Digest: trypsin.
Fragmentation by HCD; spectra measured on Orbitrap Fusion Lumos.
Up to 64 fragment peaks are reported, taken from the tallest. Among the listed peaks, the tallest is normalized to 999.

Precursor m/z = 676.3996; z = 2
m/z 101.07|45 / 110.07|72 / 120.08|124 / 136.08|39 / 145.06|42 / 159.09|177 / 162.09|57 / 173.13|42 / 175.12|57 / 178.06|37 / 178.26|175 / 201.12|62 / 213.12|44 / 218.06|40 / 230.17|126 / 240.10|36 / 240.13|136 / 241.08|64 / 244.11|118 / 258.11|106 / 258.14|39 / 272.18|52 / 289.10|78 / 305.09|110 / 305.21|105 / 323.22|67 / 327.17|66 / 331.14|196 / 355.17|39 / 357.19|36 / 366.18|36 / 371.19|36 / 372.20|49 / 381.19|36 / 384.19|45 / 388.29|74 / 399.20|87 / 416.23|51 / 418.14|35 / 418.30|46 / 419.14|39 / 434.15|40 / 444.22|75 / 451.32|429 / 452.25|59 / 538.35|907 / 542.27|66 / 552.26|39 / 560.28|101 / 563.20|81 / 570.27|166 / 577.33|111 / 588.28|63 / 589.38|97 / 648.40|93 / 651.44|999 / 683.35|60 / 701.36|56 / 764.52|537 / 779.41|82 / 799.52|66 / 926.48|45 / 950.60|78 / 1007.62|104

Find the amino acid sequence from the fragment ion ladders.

Precursor m/z = 676.3996, charge = 2+, neutral mass = 1350.785 Da.

y series (read from the C-terminus; start 19.018, water plus a proton):
y1 451.32: +432.30 = K(+304.21)
y2 538.35: +87.03 = S
y3 651.44: +113.09 = L/I
y4 764.52: +113.08 = L/I
y5 950.60: +186.08 = W
y6 1007.62: +57.02 = G
Intact peptide (MH+) less the final y ion: 344.17 = an unresolved gap

Beginning at a proton (1.007), read the b ions from the N-terminus:
b2 145.06: +144.05 = tentatively G + S, order unknown
b3 258.14: +113.08 = L/I
b? 588.28: +330.14 = an unresolved gap
b? 701.36: +113.08 = L/I
Between the last b ion and the whole peptide (MH+ - H2O): 632.42 = an unresolved gap

From b 258.14, y 1007.62 and the neutral mass: 87.04 = S

The steps fix <144.05>LSGWLLSK(tmtpro), where a mass stands for residues that they leave open. I and L are not distinguished.

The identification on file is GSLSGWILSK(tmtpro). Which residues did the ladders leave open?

GS weighs 144.053, for the gap of 144.05.
Total: 1350.783 Da calculated, 1350.785 Da from the precursor.

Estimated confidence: near certain
Labelled peaks:
y1+	451.32
y2+	538.35
y3+	651.44
y4+	764.52
y5+	950.60
y6+	1007.62
b2+	145.06
b3+	258.14
b6+	588.28
b7+	701.36
b3-H2O+	240.13
b4-H2O+	327.17
b5-H2O+	384.19
b6-H2O+	570.27
b7-H2O+	683.35
a6+	560.28
internal SL-CO	173.13
internal SL	201.12
internal GW	244.11
internal SGW	331.14
internal GWI	357.19
internal LSGW	444.22
immonium W	159.09
tag ion	305.21